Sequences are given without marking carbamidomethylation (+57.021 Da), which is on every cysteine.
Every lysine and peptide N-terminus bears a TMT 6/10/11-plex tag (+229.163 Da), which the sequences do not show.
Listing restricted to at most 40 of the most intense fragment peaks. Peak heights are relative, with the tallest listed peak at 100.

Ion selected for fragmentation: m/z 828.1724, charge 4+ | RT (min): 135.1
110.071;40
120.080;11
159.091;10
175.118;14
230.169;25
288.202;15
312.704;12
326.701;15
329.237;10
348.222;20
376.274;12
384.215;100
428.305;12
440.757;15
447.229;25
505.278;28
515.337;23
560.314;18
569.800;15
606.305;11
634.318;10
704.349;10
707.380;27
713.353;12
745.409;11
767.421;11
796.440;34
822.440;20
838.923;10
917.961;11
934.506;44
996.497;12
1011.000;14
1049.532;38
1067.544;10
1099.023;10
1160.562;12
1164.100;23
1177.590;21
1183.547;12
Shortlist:
#1 VVSHDLEEETGLHTGWIQN[Deamidated]GGLFIASNR (prob. 0.40)
Precursor neutral mass: 3308.660 Da
Peaks accounted for:
  110.071 Imm-H
  120.080 Imm-F
  159.091 Imm-W
  175.118 y1
  230.169 whole tag
  326.701 b4++
  329.237 b1
  384.215 b5++
  428.305 b2
  440.757 b6++
  447.229 y4
  505.278 b7++
  515.337 b3
  560.314 y5
  569.800 b8++
  634.318 b9++
  704.349 b11-H2O++
  707.380 y6
  713.353 b11++
  767.421 b5
  934.506 y9
  1049.532 y10
  1160.562 y11-NH3
  1177.590 y11

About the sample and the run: Sample species: Felis catus. The sample: material: kidney cortex. Proteolytic enzyme: trypsin. Acquisition instrument: Orbitrap Fusion Lumos.